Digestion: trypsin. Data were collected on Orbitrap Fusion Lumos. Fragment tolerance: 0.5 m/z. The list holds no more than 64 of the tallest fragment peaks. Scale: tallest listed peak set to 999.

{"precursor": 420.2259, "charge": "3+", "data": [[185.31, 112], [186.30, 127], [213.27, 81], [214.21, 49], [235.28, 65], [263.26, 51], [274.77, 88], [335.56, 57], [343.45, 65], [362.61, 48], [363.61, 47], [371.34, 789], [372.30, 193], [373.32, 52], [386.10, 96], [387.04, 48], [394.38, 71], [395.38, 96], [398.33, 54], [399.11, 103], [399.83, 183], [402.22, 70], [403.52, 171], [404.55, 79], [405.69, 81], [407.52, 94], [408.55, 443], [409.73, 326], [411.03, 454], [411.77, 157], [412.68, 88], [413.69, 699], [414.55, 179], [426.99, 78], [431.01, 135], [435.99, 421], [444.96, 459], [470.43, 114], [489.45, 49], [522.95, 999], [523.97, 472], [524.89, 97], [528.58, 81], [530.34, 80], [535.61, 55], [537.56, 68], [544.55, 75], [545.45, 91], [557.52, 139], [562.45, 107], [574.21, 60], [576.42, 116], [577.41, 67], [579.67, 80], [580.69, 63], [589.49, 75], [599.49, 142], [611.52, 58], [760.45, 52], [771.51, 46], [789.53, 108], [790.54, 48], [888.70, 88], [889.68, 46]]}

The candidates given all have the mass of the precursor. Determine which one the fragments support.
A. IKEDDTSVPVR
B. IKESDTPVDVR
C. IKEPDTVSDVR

Pick A, IKEDDTSVPVR. Ion matches (b and y): 10 for A, 8 for B and 5 for C.

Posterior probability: 95%
Assigned peaks: [(186.30, "b3(2+) or y3(2+)"), (371.34, "y3 or b3"), (395.38, "b7(2+)"), (435.99, "b8-H2O(2+) or y8-H2O(2+)"), (444.96, "y8(2+) or b8(2+)"), (470.43, "y4"), (557.52, "y5"), (771.51, "b7-H2O"), (789.53, "b7"), (790.54, "b7 iso1")]